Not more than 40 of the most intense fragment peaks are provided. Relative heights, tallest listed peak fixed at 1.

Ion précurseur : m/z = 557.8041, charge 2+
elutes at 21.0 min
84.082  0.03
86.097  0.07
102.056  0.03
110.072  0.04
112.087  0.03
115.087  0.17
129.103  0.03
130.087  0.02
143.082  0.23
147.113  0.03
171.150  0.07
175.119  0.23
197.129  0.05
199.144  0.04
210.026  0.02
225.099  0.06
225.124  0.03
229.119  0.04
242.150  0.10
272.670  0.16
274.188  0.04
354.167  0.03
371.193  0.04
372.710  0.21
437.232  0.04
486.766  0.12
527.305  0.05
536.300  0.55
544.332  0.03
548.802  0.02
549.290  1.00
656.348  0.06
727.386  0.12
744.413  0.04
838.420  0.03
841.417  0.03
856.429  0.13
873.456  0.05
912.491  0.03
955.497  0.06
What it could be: {"[+43.0058]-VVEAENRVR": "85%"}
Elemental formula: C45H79N17O16; Theoretical neutral mass: 1113.5891 Da; Share of listed intensity explained: 73%; Backbone bonds with an ion: 6 of 8; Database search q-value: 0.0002; From protein: Putative Efflux transporter, membrane fusion protein (NITINOP_0488, A0A0S4KQK5); Position in protein: 180-188; Precursor neutral mass: 1113.594 Da
Marked peaks: Imm-E 102.056, Imm-R-NH3 112.087, a1 115.087, b1 143.082, y1 175.119, int. VE 229.119, b2 242.150, y4^2+ 272.670, y2 274.188, b3 371.193, y6^2+ 372.710, y7^2+ 437.232, y8^2+ 486.766, y4-NH3 527.305, y4 544.332, parent-H2O^2+ 548.802, parent-NH3^2+ 549.290, y5-NH3 656.348, y6-NH3 727.386, y6 744.413, b7 841.417, y7-NH3 856.429, y7 873.456, y8-NH3 955.497

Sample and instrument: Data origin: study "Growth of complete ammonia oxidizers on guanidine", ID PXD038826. Sample source (organism): Candidatus Nitrospira inopinata. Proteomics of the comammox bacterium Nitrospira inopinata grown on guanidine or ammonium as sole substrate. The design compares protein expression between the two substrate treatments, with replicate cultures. Cells lysed in urea/thiourea, reduced with DTT, alkylated with iodoacetamide, trypsin digested, desalted on C18 ZipTips; nanoLC-MS on Q Exactive HF, Orbitrap MS 350-1550 m/z at 120,000 resolution. Peptides were generated by digestion with trypsin. Instrument = Q Exactive HF; fragmentation = HCD.